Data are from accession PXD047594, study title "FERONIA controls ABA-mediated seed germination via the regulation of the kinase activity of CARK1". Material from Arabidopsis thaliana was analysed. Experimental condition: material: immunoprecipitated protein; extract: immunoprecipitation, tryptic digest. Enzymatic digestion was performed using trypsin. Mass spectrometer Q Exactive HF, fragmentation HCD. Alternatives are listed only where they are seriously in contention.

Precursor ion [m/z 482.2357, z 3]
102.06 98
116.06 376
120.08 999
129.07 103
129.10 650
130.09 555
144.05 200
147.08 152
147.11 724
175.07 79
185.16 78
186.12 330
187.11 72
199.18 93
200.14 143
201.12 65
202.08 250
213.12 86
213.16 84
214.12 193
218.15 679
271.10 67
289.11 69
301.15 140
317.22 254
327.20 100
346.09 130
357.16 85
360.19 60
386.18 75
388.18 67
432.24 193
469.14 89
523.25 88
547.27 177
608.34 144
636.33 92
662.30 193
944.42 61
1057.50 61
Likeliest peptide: unassigned
Precursor neutral mass: 1443.685 Da